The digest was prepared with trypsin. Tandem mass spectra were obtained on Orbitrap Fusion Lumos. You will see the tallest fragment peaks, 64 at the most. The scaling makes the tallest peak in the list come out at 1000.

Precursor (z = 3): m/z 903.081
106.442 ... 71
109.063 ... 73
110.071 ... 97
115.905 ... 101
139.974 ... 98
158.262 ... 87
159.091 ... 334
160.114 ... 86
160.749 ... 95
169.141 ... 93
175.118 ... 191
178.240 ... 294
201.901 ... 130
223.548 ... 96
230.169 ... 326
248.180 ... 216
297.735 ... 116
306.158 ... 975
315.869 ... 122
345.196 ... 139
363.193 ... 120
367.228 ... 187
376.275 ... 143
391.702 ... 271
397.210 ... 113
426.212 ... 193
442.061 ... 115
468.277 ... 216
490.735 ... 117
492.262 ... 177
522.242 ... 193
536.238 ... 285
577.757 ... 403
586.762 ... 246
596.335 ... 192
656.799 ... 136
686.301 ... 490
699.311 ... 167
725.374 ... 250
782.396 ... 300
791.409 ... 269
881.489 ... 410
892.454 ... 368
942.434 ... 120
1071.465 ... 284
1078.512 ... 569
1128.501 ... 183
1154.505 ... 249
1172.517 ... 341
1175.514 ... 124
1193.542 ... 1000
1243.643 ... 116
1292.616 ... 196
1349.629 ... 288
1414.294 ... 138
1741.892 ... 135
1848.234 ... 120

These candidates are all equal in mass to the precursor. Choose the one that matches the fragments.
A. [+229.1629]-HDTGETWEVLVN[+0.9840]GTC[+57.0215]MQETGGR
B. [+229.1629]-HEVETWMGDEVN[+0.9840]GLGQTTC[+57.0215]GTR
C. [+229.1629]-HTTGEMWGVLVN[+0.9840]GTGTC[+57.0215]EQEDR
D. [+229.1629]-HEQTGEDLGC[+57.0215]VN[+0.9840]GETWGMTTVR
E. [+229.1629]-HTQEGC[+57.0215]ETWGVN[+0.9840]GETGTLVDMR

E, namely [+229.1629]-HTQEGC[+57.0215]ETWGVN[+0.9840]GETGTLVDMR. The counts of b and y ions that match are 2 for A, 2 for B, 3 for C, 6 for D and 20 for E.

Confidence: 0.99
Peak identities:
- 110.071: imm H
- 159.091: imm W
- 175.118: y(1)
- 230.169: tag ion
- 306.158: y(2)
- 363.193: b(4) 2+
- 367.228: b(1)
- 391.702: b(5) 2+
- 468.277: b(2)
- 536.238: b(7) 2+
- 577.757: b(8)-H2O 2+
- 586.762: b(8) 2+
- 596.335: b(3)
- 699.311: b(10)-H2O 2+
- 725.374: b(4)
- 782.396: b(5)
- 791.409: y(7)
- 892.454: y(8)
- 942.434: b(6)
- 1071.465: b(7)
- 1078.512: y(10)
- 1154.505: b(8)-H2O
- 1172.517: b(8)
- 1193.542: y(11)
- 1292.616: y(12)
- 1349.629: y(13)